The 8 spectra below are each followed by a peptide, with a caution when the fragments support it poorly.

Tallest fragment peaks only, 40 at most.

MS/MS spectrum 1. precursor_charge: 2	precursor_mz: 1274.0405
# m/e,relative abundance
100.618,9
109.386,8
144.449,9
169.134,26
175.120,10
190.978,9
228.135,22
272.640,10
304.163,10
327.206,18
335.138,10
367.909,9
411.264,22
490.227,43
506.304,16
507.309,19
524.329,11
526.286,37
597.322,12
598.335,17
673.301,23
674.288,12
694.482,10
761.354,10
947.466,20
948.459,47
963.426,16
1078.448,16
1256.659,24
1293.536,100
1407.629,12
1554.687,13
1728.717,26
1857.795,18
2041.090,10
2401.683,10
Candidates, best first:
#1 ENYGNIEC[+71.0371]FISENGMGVEGEER: 0.60
Annotation:
- y1, 175.120
- y2, 304.163
- int(NYG), 335.138
- y4, 490.227
- b6-H2O, 673.301
- b6-NH3, 674.288
- y9, 963.426
- y12, 1293.536

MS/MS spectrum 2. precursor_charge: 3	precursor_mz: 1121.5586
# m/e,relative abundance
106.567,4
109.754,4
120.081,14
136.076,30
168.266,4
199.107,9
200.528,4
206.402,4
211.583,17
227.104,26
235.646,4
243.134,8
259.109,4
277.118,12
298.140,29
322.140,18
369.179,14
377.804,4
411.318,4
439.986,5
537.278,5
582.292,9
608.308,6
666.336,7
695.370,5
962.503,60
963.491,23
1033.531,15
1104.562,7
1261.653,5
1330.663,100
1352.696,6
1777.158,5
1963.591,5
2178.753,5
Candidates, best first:
#1 TGYFLLEDGNKIEFELYPEAAPGTVANFEK: 0.90
Annotation:
- imm. F, 120.081
- imm. Y, 136.076
- int(PE-CO), 199.107
- int(PE), 227.104
- int(LE), 243.134
- int(EF-H2O), 259.109
- int(EF), 277.118
- int(PEA), 298.140
- b3, 322.140
- int(PEAA), 369.179
- b5, 582.292
- y5, 608.308
- b6, 695.370
- y9, 962.503
- y10, 1033.531
- y11, 1104.562
- y13, 1330.663

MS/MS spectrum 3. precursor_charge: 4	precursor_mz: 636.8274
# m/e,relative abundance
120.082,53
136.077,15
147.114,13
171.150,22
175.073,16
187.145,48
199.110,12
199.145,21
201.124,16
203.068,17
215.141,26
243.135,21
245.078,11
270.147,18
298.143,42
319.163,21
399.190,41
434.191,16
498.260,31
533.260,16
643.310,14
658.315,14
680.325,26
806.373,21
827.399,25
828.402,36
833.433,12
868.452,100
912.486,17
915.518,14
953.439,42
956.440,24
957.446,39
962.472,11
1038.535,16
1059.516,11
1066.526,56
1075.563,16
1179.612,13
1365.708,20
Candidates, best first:
#1 IREEDYFLIPTAEVPITNMHR: 0.90
Annotation:
- imm. F, 120.082
- imm. Y, 136.077
- int(PTA), 270.147
- int(PTAE), 399.190
- int(PTAEV), 498.260
- b5, 643.310
- y5, 658.315
- b6, 806.373
- y7, 868.452
- b7, 953.439
- a8, 1038.535
- b8, 1066.526
- b9, 1179.612
- y12, 1365.708

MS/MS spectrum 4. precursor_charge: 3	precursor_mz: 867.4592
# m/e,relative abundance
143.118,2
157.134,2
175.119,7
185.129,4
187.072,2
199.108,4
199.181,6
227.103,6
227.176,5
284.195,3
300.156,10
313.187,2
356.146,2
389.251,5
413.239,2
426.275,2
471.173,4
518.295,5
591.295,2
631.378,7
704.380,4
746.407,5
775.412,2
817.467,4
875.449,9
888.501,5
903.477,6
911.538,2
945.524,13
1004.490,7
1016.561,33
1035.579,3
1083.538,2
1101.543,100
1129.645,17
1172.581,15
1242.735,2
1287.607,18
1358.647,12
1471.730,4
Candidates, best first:
#1 LLGFC[+71.0371]VIAGAILADAPEEDIETLR: 0.90
Annotation:
- int(IA-CO), 157.134
- y1, 175.119
- int(IA), 185.129
- int(AD), 187.072
- int(PE-CO), 199.108
- a2, 199.181
- int(PE), 227.103
- b2, 227.176
- b3, 284.195
- int(LAD), 300.156
- int(IAGA), 313.187
- int(PEE), 356.146
- y3, 389.251
- int(ILAD), 413.239
- int(PEED), 471.173
- y4, 518.295
- y5, 631.378
- b6, 704.380
- y6, 746.407
- b7, 817.467
- y7, 875.449
- b8, 888.501
- b9, 945.524
- y8, 1004.490
- b10, 1016.561
- y9-H2O, 1083.538
- y9, 1101.543
- b11, 1129.645
- y10, 1172.581
- b12, 1242.735
- y11, 1287.607
- y12, 1358.647
- y13, 1471.730

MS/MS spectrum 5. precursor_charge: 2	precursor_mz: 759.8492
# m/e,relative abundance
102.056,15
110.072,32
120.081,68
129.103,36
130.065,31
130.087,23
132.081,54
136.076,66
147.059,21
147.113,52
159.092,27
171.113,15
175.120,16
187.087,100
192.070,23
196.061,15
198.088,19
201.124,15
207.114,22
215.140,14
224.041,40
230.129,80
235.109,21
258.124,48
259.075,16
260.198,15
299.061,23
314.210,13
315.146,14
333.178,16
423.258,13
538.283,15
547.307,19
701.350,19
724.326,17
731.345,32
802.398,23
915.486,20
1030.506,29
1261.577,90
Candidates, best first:
#1 AWGC[+71.0371]DLTYDYIK: 0.90
Annotation:
- y1-H2O, 129.103
- y1-NH3, 130.087
- imm. Y, 136.076
- y1, 147.113
- imm. W, 159.092
- int(LT), 215.140
- a2, 230.129
- b2, 258.124
- y2, 260.198
- b3, 315.146
- y3, 423.258
- y4, 538.283
- y5, 701.350
- y11^2, 724.326
- y6, 802.398
- y7, 915.486
- y8, 1030.506
- y10, 1261.577

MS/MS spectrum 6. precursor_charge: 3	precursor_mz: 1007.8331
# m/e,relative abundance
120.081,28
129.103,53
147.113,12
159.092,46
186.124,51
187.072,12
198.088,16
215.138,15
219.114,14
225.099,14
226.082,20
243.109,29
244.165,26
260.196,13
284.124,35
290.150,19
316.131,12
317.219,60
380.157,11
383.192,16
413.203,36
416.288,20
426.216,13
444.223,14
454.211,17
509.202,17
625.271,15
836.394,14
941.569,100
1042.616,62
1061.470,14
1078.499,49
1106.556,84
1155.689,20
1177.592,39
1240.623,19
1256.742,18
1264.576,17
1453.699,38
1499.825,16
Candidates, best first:
#1 [-17.0265]-QNPGEVC[+71.0371]PAKWEEGGETLTPSLDLVGKI: 0.90
Annotation:
- imm. W, 159.092
- int(GK), 186.124
- int(GE), 187.072
- a2, 198.088
- int(TL), 215.138
- b2, 226.082
- y2, 260.196
- int(PGE), 284.124
- int(WE), 316.131
- y3, 317.219
- b4, 380.157
- int(PGEV), 383.192
- int(PSLD), 413.203
- y4, 416.288
- int(KWE-H2O), 426.216
- int(KWE), 444.223
- b5, 509.202
- y9, 941.569
- y10, 1042.616
- b10-NH3, 1061.470
- b10, 1078.499
- y11, 1155.689
- y12, 1256.742
- b11, 1264.576
- y15, 1499.825

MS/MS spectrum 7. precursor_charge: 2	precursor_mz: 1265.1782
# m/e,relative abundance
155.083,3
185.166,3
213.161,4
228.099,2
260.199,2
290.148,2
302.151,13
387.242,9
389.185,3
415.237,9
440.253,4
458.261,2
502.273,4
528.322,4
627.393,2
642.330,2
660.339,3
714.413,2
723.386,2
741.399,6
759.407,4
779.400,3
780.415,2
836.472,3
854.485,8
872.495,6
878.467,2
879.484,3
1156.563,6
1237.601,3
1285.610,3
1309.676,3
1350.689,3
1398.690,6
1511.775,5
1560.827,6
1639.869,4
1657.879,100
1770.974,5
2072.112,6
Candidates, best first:
#1 LVGTSPGFIPPILNEDVYDEIIK: 0.90
Annotation:
- int(PG), 155.083
- a2, 185.166
- b2, 213.161
- y2, 260.199
- int(PGF), 302.151
- int(SPGF), 389.185
- int(PGFI), 415.237
- b5-H2O, 440.253
- b5, 458.261
- y12-H2O^2, 723.386
- b8-H2O, 741.399
- b8, 759.407
- y6, 780.415
- b9-H2O, 854.485
- b9, 872.495
- y7, 879.484
- y10, 1237.601
- y11, 1350.689
- y13, 1560.827
- y14-H2O, 1639.869
- y14, 1657.879
- y15, 1770.974
- y18, 2072.112

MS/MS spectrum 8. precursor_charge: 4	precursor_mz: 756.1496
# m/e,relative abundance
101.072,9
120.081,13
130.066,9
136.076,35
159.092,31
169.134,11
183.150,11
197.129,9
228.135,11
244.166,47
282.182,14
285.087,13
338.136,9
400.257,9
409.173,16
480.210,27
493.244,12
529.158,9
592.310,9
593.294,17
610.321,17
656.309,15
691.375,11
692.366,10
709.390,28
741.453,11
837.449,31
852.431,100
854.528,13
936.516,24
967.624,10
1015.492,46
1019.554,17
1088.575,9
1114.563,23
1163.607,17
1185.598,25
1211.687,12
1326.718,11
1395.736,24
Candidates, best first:
#1 QPEAAIVQVTSGLAFNPLAVYPVYC[+71.0371]ATK: 0.90
Annotation:
- a1, 101.072
- imm. F, 120.081
- imm. Y, 136.076
- int(PV-CO), 169.134
- int(PV), 197.129
- int(VQ), 228.135
- int(PLA), 282.182
- b3-NH3, 338.136
- b4-NH3, 409.173
- b5-NH3, 480.210
- y4, 493.244
- b6-H2O, 592.310
- b6, 610.321
- y5, 656.309
- b7-H2O, 691.375
- b7-NH3, 692.366
- b7, 709.390
- b8, 837.449
- y7, 852.431
- b9, 936.516
- y8, 1015.492
- b10-H2O, 1019.554
- y9, 1114.563
- b12-H2O, 1163.607
- y10, 1185.598
- y12, 1395.736

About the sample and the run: Biological source: Bacillus subtilis subsp. subtilis str. 168. Digestion: trypsin. Data acquired on Q Exactive.